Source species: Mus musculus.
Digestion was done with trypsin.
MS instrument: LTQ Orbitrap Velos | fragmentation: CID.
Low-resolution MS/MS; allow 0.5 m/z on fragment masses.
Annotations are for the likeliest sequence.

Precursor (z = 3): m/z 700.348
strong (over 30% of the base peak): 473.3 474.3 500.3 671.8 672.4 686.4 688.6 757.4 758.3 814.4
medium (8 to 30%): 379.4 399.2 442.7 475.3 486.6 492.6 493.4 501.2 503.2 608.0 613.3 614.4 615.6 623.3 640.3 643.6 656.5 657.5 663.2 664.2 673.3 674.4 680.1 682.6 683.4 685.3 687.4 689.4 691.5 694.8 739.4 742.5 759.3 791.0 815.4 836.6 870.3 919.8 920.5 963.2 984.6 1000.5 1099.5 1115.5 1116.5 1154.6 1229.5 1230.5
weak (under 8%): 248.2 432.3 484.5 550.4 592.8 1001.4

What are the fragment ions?
y3 (399.2), y4 (500.3), y5 (613.3), y7 (757.4), y7++ (379.4), y9 (984.6), y10 (1099.5), y10++ (550.4), y11++ (643.6), b3 (686.4), b4 (814.4), b5 (1000.5), b6 (1115.5), b7 (1229.5), b7++ (615.6), b8++ (671.8), b13++ (919.8), b14++ (963.2), y9-NH3++ (484.5), b9-H2O++ (691.5), y4 iso1 (501.2), b3 iso1 (687.4), y7 iso1 (758.3), b4 iso1 (815.4), b5 iso1 (1001.4), b6 iso1 (1116.5), b7 iso1 (1230.5)

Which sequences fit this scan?
(+229.16)-IC(+125.05)DQWDNLGSLTHSR
Assignment confidence: 0.99
Lower-ranked matches: none

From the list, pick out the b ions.
b3, b4, b5, b6, b7, b8, b13 and b14.